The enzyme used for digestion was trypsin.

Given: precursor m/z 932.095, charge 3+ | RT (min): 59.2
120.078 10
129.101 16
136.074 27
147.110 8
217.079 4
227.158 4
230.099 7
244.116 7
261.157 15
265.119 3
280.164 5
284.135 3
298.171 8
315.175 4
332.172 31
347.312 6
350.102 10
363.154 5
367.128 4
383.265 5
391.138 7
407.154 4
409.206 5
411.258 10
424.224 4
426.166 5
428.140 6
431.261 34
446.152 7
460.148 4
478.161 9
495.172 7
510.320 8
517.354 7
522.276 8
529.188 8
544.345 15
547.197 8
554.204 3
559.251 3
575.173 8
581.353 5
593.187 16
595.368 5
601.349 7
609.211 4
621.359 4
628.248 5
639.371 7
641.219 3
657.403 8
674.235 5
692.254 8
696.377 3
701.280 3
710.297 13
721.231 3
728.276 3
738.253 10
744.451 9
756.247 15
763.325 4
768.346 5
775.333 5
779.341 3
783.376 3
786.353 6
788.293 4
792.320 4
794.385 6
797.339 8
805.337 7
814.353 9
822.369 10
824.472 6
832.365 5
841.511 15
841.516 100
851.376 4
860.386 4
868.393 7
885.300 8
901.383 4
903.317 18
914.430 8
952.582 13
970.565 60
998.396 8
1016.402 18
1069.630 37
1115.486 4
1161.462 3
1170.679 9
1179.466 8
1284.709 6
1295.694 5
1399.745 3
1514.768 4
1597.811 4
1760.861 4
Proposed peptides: {"DSM[Oxidation]QDYFLYTDDNTVEPSLIVANK": "very high"}
Chemical formula: C122H184N28O45S
Calculated monoisotopic mass: 2793.2691 Da
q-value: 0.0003
Neutral mass: 2793.263 Da
Residues whose order the peaks leave open: D1-M3, S18-L19, V21-A22, N23-K24
Fragment annotation: 261.157 -> y2 | 431.261 -> y4 | 544.345 -> y5 | 744.451 -> y7 | 841.516 -> y8 | 970.565 -> y9 | 1069.630 -> y10 | 1170.679 -> y11 | 1284.709 -> y12 | 1399.745 -> y13 | 1514.768 -> y14 | 350.102 -> b3 | 478.161 -> b4 | 593.187 -> b5 | 756.247 -> b6 | 903.317 -> b7 | 1016.402 -> b8 | 1179.466 -> b9 | 129.101 -> y1-H2O | 1597.811 -> y15-H2O | 1760.861 -> y16-H2O | 460.148 -> b4-H2O | 529.188 -> b5-CH4SO | 575.173 -> b5-H2O | 692.254 -> b6-CH4SO | 885.300 -> b7-H2O | 998.396 -> b8-H2O | 1161.462 -> b9-H2O | 265.119 -> internal YT | 407.154 -> internal QDY | 411.258 -> internal PSLI | 424.224 -> internal YFL | 426.166 -> internal DYF | 446.152 -> internal TDDN | 495.172 -> internal YTDD | 136.074 -> Imm-Y